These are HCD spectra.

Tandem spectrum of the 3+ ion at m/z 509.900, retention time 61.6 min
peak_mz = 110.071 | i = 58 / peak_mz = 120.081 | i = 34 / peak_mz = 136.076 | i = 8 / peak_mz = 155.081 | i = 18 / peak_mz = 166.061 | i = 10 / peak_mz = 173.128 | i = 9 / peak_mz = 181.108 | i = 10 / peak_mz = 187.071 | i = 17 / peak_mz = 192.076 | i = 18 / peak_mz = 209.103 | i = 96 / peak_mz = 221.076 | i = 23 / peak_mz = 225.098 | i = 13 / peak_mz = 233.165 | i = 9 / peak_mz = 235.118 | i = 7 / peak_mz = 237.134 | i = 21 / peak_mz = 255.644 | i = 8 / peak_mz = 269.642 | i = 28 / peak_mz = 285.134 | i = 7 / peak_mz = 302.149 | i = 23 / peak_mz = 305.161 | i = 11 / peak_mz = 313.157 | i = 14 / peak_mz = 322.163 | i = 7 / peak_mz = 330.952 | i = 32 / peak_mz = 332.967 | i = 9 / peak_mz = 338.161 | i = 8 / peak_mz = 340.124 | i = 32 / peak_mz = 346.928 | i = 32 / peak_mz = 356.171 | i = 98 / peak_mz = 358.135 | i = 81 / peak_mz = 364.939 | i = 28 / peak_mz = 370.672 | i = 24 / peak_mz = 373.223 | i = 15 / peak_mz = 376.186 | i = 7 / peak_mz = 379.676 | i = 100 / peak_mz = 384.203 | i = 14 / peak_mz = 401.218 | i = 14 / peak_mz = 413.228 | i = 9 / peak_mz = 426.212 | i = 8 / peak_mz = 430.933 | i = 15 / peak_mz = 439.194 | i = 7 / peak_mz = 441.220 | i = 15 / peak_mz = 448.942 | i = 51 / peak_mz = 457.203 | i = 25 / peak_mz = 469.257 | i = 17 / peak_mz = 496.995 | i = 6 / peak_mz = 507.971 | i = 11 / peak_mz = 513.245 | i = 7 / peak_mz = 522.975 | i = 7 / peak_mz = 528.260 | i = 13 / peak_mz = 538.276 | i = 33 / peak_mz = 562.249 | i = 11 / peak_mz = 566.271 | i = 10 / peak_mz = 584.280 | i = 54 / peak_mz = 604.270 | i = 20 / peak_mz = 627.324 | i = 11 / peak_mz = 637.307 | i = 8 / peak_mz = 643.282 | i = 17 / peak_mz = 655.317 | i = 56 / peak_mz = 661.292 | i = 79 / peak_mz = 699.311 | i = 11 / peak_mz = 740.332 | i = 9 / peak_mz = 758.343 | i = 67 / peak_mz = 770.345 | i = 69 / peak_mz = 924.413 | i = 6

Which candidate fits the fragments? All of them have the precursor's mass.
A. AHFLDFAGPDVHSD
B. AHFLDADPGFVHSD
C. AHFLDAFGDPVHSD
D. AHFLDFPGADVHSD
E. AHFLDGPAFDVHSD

B fits best.

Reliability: 99%
Annotated peaks: 221.076 (y2+), 358.135 (y3+), 457.203 (y4+), 604.270 (y5+), 661.292 (y6+), 758.343 (y7+), 379.676 (y7++), 209.103 (b2+), 356.171 (b3+), 469.257 (b4+), 584.280 (b5+), 655.317 (b6+), 770.345 (b7+), 924.413 (b9+), 340.124 (y3-H2O+), 439.194 (y4-H2O+), 643.282 (y6-H2O+), 740.332 (y7-H2O+), 370.672 (y7-H2O++), 338.161 (b3-H2O+), 566.271 (b5-H2O+), 637.307 (b6-H2O+), 181.108 (a2+), 627.324 (a6+), 155.081 (int PG), 187.071 (int DA), 225.098 (int HS), 237.134 (int VH), 285.134 (int HF), 302.149 (int PGF), 376.186 (int FLD), 384.203 (int FVH), 401.218 (int PGFV), 441.220 (int GFVH), 513.245 (int HFLD), 538.276 (int PGFVH), 110.071 (immonium H), 120.081 (immonium F)